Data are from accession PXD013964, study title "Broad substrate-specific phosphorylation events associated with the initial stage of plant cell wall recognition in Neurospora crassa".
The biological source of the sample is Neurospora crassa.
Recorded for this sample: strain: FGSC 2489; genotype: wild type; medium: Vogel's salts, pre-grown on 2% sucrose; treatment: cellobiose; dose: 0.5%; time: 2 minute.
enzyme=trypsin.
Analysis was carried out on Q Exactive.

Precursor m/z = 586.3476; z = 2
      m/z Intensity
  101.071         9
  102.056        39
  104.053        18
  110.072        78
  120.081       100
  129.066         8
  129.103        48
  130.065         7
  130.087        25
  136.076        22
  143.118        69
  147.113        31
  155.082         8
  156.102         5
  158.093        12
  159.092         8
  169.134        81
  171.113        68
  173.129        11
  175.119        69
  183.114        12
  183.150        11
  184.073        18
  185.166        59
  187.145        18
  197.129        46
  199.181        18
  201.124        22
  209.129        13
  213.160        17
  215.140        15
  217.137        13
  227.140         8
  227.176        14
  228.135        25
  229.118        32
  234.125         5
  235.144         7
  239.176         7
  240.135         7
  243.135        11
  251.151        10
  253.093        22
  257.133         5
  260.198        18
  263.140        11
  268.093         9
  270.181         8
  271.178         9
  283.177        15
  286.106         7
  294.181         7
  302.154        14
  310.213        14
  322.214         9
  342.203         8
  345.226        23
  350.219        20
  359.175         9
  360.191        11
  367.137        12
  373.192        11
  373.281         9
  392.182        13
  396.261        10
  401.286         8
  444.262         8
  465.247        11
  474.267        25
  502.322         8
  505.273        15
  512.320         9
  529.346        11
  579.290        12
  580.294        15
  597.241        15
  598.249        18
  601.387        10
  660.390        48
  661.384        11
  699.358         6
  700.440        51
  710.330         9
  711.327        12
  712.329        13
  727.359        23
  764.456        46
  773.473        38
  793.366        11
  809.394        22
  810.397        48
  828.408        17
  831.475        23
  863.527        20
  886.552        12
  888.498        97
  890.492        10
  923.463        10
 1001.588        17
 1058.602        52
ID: IGLGMILEAVR (99%)
PTMs: none
Chemical formula: C52H94N14O14S
Calculated monoisotopic mass: 1170.6795 Da
Precursor error: +1.0 ppm
Matched intensity: 29%
Cleavages seen: 9 of 10
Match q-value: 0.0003
Protein match: General negative regulator of transcription subunit 1 (NCU04766, Q7S687)
Protein's organism: Neurospora crassa
Neutral mass: 1170.681 Da
Order not fixed by the main ion series: A9-V10
Marked peaks: Imm-E = 102.056 | Imm-M = 104.053 | a2 = 143.118 | y1-NH3 = 158.093 | b2 = 171.113 | y1 = 175.119 | int(GLG) = 228.135 | y5²⁺ = 294.181 | int(LGM) = 302.154 | y3 = 345.226 | int(GLGM) = 359.175 | y4 = 474.267 | y6 = 700.440 | y7 = 831.475 | y8 = 888.498 | y9 = 1001.588 | y10 = 1058.602